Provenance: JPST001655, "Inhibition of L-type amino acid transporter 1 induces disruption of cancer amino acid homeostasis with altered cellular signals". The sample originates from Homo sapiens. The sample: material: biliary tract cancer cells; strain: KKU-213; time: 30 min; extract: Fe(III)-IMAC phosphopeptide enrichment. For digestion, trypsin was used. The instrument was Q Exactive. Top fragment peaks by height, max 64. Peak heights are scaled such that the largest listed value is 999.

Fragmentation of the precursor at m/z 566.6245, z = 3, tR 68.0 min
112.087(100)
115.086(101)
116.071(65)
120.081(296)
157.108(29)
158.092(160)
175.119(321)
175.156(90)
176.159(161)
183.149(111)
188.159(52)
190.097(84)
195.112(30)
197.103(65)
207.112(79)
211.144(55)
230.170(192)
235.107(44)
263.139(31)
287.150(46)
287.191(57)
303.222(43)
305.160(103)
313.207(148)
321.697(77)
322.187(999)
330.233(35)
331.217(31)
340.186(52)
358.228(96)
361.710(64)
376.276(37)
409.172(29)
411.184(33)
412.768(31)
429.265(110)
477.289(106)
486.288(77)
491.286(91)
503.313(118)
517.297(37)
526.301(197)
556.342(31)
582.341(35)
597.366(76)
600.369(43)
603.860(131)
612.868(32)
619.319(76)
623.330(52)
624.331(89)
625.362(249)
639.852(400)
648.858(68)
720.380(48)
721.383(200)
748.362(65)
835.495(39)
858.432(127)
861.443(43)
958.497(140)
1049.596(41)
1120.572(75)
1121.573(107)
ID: [+229.1629]-GAAGRPLELS[+79.9663]DFR, probability 99%
PTMs: a TMT 6/10/11-plex tag on the N-terminus and phosphorylation on S10; Calculated monoisotopic mass: 1696.8501 Da; Error: +0.9 ppm; Explained intensity: 59%; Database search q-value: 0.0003; Protein's organism: Homo sapiens; Neutral mass: 1696.852 Da
Fragment ions:
* 175.119 = y1
* 322.187 = y2
* 287.191 = b1
* 358.228 = b2
* 429.265 = b3
* 486.288 = b4
* 321.697 = b5^2+
* 491.286 = b8^2+
* 157.108 = y1-H2O
* 158.092 = y1-NH3
* 305.160 = y2-NH3
* 619.319 = y5-H3PO4
* 748.362 = y6-H3PO4
* 861.443 = y7-H3PO4
* 958.497 = y8-H3PO4
* 625.362 = b5-NH3
* 361.710 = b6-NH3^2+
* 835.495 = b7-NH3
* 582.341 = b10-H3PO4^2+
* 639.852 = b11-H3PO4^2+
* 330.233 = a2
* 183.149 = internal-PL-CO
* 211.144 = internal-PL
* 340.186 = internal-PLE
* 112.087 = immonium R-NH3
* 120.081 = immonium F
* 230.170 = cleaved tag